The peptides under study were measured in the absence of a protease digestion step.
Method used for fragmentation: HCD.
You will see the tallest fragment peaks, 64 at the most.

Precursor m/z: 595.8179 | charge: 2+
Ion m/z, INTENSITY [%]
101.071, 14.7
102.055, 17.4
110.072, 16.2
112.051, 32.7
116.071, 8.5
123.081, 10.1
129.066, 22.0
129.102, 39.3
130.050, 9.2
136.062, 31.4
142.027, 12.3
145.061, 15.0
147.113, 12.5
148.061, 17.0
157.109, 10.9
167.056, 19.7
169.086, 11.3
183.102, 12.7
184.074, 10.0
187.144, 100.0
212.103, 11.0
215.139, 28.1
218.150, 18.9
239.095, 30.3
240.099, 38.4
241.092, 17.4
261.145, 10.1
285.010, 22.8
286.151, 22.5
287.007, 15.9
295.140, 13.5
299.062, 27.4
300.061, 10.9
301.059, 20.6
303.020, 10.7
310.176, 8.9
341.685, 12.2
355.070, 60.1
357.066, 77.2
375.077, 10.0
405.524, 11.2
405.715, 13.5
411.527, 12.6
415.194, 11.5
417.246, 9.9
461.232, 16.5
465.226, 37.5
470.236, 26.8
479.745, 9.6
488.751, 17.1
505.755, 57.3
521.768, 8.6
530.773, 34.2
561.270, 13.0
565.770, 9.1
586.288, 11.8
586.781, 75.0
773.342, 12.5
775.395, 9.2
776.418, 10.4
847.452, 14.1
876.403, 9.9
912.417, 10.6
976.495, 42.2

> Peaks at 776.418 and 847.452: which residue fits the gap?
The gap equals 71.034 and corresponds to alanine (A), which has a residue mass of 71.037.

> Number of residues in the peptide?
A total of 11 residues.

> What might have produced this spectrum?
TIEATKAEEAK
How sure: confident

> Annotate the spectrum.
- 102.055: imm. E
- 129.102: y1-H2O
- 147.113: y1
- 187.144: a2
- 215.139: b2
- 218.150: y2
- 479.745: y9-H2O^2+
- 488.751: y9^2+
- 776.418: y7
- 847.452: y8
- 976.495: y9

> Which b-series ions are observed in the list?
b2.

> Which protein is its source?
Neurofilament light polypeptide (Nefl, P08551), residues 458 to 468.

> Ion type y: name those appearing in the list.
y1, y2, y7, y8 and y9.